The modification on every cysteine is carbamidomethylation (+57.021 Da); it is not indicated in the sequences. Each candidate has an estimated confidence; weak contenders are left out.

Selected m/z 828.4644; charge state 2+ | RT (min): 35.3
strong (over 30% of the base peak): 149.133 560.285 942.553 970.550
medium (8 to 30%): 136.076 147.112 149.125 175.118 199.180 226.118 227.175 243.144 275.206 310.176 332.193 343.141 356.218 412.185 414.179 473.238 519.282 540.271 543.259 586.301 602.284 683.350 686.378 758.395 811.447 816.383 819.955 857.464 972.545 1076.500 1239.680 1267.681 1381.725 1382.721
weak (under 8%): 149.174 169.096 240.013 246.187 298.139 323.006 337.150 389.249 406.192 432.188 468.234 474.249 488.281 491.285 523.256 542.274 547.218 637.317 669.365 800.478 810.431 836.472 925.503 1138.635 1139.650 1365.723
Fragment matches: [(147.112, "y1"), (275.206, "y2"), (389.249, "y3"), (686.378, "y6"), (758.395, "b7"), (857.464, "b8"), (970.550, "b9"), (1138.635, "b11"), (1267.681, "b12"), (1381.725, "b13"), (942.553, "a9"), (1239.680, "a12"), (819.955, "prec-NH3++"), (298.139, "int PAE"), (412.185, "int PAEN"), (1382.721, "b13 isotope")]
Sequences that fit:
* RAGVTCIVLPAENKK, probability 0.99
Molecular formula: C71H126N22O21S; Monoisotopic mass: 1654.9189 Da; Explained intensity: 29%; Bond coverage: 7 of 14; Protein: Lon protease homolog, mitochondrial (LONP1, P36776); Position in protein: 904-918; Protein's organism: Homo sapiens

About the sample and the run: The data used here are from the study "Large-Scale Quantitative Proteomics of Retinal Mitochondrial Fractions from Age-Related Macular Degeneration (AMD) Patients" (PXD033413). The sample under study is from Homo sapiens. Conditions of this sample: material: retinal pigment epithelium, organelle-enriched fraction; clinical group: early AMD (Minnesota Grading System stage 2). Digestion of the proteins employed trypsin. These spectra were measured on Orbitrap Fusion Lumos.